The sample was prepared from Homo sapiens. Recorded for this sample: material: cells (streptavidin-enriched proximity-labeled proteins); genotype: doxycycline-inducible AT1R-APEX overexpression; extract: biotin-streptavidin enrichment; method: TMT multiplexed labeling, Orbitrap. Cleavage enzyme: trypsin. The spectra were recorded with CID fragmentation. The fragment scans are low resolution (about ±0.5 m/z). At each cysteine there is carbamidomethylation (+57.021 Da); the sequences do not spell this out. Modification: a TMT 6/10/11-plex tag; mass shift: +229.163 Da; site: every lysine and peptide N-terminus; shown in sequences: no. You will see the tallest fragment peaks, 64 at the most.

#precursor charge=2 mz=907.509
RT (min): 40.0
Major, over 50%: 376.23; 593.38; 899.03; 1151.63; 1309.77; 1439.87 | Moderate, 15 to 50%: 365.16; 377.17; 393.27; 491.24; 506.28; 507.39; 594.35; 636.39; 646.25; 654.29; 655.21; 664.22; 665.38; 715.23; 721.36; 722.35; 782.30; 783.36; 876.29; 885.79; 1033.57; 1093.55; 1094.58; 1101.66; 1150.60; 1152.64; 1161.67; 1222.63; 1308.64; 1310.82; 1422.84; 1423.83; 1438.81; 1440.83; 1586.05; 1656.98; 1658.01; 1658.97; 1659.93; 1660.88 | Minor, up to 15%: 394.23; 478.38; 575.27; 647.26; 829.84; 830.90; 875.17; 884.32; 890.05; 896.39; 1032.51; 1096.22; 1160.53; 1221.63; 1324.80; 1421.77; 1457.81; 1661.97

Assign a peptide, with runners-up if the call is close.
YLSAGPTLQYDK, probability 0.99

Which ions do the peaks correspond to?
365.16 (a1+); 376.23 (y1+); 377.17 (y1+ isotope); 393.27 (b1+); 394.23 (b1+ isotope); 478.38 (a2+); 491.24 (y2+); 506.28 (b2+); 575.27 (b3-H2O+); 593.38 (b3+); 594.35 (b3+ isotope); 636.39 (a4+); 646.25 (b4-H2O+); 654.29 (y3+); 655.21 (y3+ isotope); 664.22 (b4+); 721.36 (b5+); 782.30 (y4+); 1032.51 (b8+); 1093.55 (y7+); 1150.60 (y8+); 1160.53 (b9+); 1221.63 (y9+); 1308.64 (y10+); 1421.77 (y11+); 1438.81 (b11+)

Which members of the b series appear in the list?
b1, b2, b3, b4, b5, b8, b9 and b11.